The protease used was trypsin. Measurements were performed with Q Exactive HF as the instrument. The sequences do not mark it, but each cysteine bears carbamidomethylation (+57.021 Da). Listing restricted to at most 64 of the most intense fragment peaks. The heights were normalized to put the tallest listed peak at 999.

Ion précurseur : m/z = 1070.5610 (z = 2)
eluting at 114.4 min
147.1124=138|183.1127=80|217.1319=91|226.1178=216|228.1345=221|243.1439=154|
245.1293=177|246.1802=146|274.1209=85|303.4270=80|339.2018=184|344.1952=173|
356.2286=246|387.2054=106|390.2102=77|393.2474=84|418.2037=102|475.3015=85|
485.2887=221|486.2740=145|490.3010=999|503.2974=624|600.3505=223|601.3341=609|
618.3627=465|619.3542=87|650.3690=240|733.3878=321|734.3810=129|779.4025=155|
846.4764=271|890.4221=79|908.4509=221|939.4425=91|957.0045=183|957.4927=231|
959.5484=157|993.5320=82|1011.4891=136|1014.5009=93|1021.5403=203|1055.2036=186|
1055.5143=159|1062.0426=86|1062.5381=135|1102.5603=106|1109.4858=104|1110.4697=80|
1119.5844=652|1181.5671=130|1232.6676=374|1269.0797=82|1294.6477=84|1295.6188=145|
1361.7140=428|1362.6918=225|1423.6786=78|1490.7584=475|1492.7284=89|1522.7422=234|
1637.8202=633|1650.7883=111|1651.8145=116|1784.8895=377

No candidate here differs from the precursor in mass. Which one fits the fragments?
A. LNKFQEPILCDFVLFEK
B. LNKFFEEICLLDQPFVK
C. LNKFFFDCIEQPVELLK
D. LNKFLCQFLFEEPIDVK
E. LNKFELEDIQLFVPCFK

Choose B, LNKFFEEICLLDQPFVK. The matched b and y ions number 7 for A, 25 for B, 9 for C, 8 for D and 8 for E.

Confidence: confident, 99%
Matched peaks:
490.3010 → y4
1119.5844 → y9
1637.8202 → y13
503.2974 → b4
601.3341 → y5-17
1490.7584 → y12
618.3627 → y5
1361.7140 → y11
1784.8895 → y14
1232.6676 → y10
733.3878 → y6
846.4764 → y7
356.2286 → b3
650.3690 → b5
1522.7422 → b12
908.4509 → b7
485.2887 → b4-18
228.1345 → b2
226.1178 → int. QP
1021.5403 → b8
339.2018 → b3-17
957.0045 → y15^2
245.1293 → int. PF
344.1952 → int. PFV
959.5484 → y8
779.4025 → b6
243.1439 → int. NK
246.1802 → y2
486.2740 → b4-17
147.1124 → y1
1062.5381 → precursor-17^2 iso1
1181.5671 → b9
387.2054 → int. ICL
1102.5603 → y9-17
217.1319 → int. PF-28
1062.0426 → precursor-17^2
274.1209 → int. IC
475.3015 → a4
1294.6477 → b10
393.2474 → y3
993.5320 → a8
390.2102 → int. NKF